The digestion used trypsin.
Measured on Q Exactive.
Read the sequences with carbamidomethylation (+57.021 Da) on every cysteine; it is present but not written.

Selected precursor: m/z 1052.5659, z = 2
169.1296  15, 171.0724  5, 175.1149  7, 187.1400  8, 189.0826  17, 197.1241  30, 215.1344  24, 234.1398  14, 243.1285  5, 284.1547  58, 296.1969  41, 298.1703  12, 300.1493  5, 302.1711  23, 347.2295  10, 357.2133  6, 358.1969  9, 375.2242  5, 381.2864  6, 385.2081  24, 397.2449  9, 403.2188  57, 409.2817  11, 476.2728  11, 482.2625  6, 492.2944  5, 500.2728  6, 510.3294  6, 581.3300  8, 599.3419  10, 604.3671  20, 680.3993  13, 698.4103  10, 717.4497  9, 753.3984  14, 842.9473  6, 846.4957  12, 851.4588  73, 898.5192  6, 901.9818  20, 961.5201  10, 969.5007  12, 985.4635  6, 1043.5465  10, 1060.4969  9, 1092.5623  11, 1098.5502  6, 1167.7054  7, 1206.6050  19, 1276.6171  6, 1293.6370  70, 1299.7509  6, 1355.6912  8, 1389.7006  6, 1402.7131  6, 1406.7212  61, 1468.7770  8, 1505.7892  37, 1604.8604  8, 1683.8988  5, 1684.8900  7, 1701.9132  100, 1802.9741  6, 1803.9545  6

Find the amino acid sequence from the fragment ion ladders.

Neutral mass 2103.117 Da (precursor m/z 1052.5659, 2+).

The y series goes from the C-terminus, and its starting value is water plus a proton (19.018):
y? 347.2295: +328.2117 = an unread stretch
y? 476.2728: +129.0433 = E
y? 604.3671: +128.0943 = K
y? 717.4497: +113.0826 = L/I
y? 846.4957: +129.0460 = E
y? 961.5201: +115.0244 = D
y? 1092.5623: +131.0422 = M
y? 1206.6050: +114.0427 = N
y? 1293.6370: +87.0320 = S
y? 1406.7212: +113.0842 = L/I
y? 1505.7892: +99.0680 = V
y? 1604.8604: +99.0712 = V
y? 1701.9132: +97.0528 = P
y? 1802.9741: +101.0609 = T
MH+ minus the last y ion: 301.15 = an unread stretch

Beginning at a proton (1.007), read the b ions from the N-terminus:
b? 302.1711: +301.1638 = an unread stretch
b? 403.2188: +101.0477 = T
b? 500.2728: +97.0540 = P
b? 599.3419: +99.0691 = V
b? 698.4103: +99.0684 = V
b? 898.5192: +200.1089 = tentatively L/I + S, or T + V, order unknown

Sequence with mass gaps: [301.1638]TPVVLSNMDELKE[328.2117]. Read L as L or I.

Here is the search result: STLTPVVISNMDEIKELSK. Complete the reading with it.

301.1638: STL, 301.164 by calculation
328.2117: LSK, 328.211 by calculation
Whole peptide: calculated 2103.113 Da, measured 2103.117.

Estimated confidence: 99%
Peak assignments: y3 at 347.2295; y4 at 476.2728; y5 at 604.3671; y6 at 717.4497; y7 at 846.4957; y8 at 961.5201; y9 at 1092.5623; y10 at 1206.6050; y11 at 1293.6370; y12 at 1406.7212; y13 at 1505.7892; y13(2+) at 753.3984; y14 at 1604.8604; y15 at 1701.9132; y15(2+) at 851.4588; y16 at 1802.9741; y16(2+) at 901.9818; b3 at 302.1711; b4 at 403.2188; b5 at 500.2728; b6 at 599.3419; b7 at 698.4103; b9 at 898.5192; y11-NH3 at 1276.6171; y12-NH3 at 1389.7006; y15-H2O at 1683.8988; y15-NH3 at 1684.8900; y15-NH3(2+) at 842.9473; b4-H2O at 385.2081; b5-H2O at 482.2625; b6-H2O at 581.3300; b7-H2O at 680.3993; a4 at 375.2242; int. PVV at 296.1969; int. TPVV at 397.2449; int. PVVI at 409.2817; y16 iso1 at 1803.9545